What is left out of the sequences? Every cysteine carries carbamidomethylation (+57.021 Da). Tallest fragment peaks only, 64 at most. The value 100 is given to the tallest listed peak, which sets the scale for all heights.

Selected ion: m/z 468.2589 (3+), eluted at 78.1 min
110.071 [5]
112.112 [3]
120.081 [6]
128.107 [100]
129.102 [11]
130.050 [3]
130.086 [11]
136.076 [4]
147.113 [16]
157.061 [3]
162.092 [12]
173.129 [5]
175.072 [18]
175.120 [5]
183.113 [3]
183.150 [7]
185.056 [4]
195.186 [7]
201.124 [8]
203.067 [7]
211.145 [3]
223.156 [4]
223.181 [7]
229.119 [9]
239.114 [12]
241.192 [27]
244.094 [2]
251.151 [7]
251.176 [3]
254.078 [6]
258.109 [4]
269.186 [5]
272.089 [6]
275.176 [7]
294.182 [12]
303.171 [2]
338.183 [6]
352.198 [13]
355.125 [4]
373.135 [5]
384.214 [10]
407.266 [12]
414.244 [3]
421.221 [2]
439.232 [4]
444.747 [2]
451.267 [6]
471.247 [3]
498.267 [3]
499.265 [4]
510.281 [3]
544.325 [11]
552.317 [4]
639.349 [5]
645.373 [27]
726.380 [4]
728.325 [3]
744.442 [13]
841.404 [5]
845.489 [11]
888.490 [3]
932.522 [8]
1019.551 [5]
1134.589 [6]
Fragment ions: 147.113 -> y1 +K, 294.182 -> y2 +F, 407.266 -> y3 +L, 544.325 -> y4 +H, 645.373 -> y5 +T, 744.442 -> y6 +V, 845.489 -> y7 +T, 932.522 -> y8 +S, 1019.551 -> y9 +S, 510.281 -> y9 2+, 1134.589 -> y10 +D, 269.186 -> b2 +(+42.01)-LL, 384.214 -> b3 +D, 471.247 -> b4 +S, 129.102 -> y1-H2O, 130.086 -> y1-NH3, 414.244 -> y7-H2O 2+, 251.176 -> b2-H2O, 128.107 -> a1, 241.192 -> a2, 157.061 -> internal SS-H2O, 173.129 -> internal TV-CO, 175.072 -> internal SS, 183.113 -> internal TV-H2O, 185.056 -> internal DS-H2O, 201.124 -> internal TV, 203.067 -> internal DS, 223.156 -> internal HL-CO, 229.119 -> internal LD, 239.114 -> internal TH, 251.151 -> internal HL, 338.183 -> internal VTH, 352.198 -> internal THL, 439.232 -> internal TVTH, 451.267 -> internal VTHL, 499.265 -> internal THLF, 110.071 -> imm. H, 120.081 -> imm. F
Proposed peptide: (+42.01)-LLDSSTVTHLFK (prob. 0.99)
Precursor error: +3.2 ppm
Protein: Proteasome subunit alpha type-6 (PSMA6, P60900)
Location: 60-71
Taxon: Homo sapiens
Precursor neutral mass: 1401.755 Da
Stretches of unproven order: L1-L2

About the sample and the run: Taxon: Homo sapiens. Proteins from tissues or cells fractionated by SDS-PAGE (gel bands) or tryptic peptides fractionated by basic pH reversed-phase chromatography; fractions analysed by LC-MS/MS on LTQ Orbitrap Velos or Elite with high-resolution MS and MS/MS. Sample details: clinical group: histologically normal; time: adult; material: prostate; extract: SDS-PAGE gel protein fractionation; method: gel fractionation, LTQ Orbitrap Elite; fraction: 18. The digestion used trypsin. Method used for fragmentation: HCD.